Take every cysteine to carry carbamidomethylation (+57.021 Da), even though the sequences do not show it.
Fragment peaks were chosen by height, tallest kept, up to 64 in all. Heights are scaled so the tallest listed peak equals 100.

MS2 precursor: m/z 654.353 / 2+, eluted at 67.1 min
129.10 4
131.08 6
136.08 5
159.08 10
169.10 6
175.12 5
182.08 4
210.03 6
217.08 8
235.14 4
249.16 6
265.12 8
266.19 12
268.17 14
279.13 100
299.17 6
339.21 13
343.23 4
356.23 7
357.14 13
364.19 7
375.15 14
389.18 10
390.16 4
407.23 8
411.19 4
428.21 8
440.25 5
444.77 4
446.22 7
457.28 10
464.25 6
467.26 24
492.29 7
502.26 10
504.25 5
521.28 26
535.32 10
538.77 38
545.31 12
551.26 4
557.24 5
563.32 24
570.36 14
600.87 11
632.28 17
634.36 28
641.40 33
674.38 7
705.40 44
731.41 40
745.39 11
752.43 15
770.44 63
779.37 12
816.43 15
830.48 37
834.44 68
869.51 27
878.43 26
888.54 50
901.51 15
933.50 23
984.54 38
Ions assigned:
136.08 → imm Y
182.08 → y1
268.17 → internal VPA
279.13 → y2
299.17 → internal VAQ
364.19 → internal TYV
389.18 → y3-H2O
407.23 → b8-NH3(2+)
464.25 → b4
467.26 → internal PAVAQ
535.32 → a5
545.31 → b5-H2O
563.32 → b5
731.41 → b7
745.39 → y7
830.48 → b8
901.51 → b9
Leading candidate: AKTYVPAVAQPY, 99%
PTMs: none; Elemental formula: C62H94N14O17; Monoisotopic mass: 1306.6921 Da; Matched intensity: 31%; Cleavages seen: 7 of 11; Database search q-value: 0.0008; Organism: Chlamydomonas reinhardtii; Observed mass: 1306.691 Da; Order taken from the database: A1-Y4, P6-A7

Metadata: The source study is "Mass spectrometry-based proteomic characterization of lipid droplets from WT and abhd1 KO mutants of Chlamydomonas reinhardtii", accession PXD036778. The sample is from Chlamydomonas reinhardtii. Sample details: material: isolated lipid droplets; treatment: nitrogen starvation; genotype: abhd1-1 knockout. The enzyme used for digestion was trypsin. MS used: Q Exactive HF.